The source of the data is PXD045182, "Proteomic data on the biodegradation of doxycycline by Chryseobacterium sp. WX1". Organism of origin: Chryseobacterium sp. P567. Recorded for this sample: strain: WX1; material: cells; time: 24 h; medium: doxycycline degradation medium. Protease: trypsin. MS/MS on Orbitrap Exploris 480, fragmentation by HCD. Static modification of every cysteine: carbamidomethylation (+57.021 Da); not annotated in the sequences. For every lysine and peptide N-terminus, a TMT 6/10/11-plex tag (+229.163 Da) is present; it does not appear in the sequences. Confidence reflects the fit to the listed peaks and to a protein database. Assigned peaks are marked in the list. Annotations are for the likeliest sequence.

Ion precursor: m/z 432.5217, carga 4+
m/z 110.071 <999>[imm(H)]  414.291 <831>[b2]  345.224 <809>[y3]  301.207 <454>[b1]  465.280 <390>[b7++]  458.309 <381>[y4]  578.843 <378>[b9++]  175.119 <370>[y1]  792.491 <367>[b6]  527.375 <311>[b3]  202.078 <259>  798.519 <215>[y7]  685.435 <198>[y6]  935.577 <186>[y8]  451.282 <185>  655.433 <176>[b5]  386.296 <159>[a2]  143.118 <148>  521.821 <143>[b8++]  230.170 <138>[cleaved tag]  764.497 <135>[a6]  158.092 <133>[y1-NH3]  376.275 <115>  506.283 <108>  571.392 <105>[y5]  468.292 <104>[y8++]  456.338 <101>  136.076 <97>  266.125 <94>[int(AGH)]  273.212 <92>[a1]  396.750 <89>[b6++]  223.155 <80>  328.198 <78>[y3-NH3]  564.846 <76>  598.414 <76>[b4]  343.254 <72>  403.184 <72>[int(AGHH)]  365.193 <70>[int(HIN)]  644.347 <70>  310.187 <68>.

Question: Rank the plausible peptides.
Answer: AILAGHHINLLGLR [99%]